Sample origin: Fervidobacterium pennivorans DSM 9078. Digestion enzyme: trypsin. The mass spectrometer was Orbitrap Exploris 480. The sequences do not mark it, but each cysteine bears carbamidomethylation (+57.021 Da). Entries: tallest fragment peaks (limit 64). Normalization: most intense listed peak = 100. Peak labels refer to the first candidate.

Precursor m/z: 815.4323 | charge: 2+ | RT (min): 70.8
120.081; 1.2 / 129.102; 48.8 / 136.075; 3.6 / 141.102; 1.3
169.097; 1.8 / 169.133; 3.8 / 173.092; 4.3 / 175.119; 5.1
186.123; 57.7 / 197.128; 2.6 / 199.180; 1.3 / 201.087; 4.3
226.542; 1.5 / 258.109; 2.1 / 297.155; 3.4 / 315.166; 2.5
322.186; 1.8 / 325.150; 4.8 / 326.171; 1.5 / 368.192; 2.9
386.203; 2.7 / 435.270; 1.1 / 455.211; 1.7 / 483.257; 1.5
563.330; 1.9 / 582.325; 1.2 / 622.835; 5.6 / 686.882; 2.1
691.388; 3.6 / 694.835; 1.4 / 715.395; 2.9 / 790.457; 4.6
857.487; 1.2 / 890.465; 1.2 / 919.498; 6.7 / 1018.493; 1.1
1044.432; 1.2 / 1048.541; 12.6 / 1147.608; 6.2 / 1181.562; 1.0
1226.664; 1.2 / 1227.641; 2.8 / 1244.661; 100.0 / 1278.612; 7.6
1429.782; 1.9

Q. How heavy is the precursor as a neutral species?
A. The neutral mass is 1628.850 Da, from (m/z − 1.00728) × 2.

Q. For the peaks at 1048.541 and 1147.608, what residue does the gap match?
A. For a gap of 99.067, the match is valine (V), with residue mass 99.068.

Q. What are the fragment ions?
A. 175.119 -> y1, 322.186 -> y2, 435.270 -> y3, 563.330 -> y4, 691.388 -> y5, 790.457 -> y6, 919.498 -> y7, 1048.541 -> y8, 1147.608 -> y9, 1244.661 -> y10, 622.835 -> y10++, 686.882 -> y11++, 1429.782 -> y12, 715.395 -> y12++, 201.087 -> b2, 258.109 -> b3, 386.203 -> b4, 483.257 -> b5, 582.325 -> b6, 1227.641 -> y10-NH3, 368.192 -> b4-H2O, 173.092 -> a2, 169.133 -> internal PV-CO, 186.123 -> internal GK, 197.128 -> internal PV, 297.155 -> internal EGK-H2O, 315.166 -> internal EGK, 326.171 -> internal PVE, 455.211 -> internal PVEE, 120.081 -> immonium F

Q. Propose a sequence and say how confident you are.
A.
1) AEGKPVEEVQQLFR - firm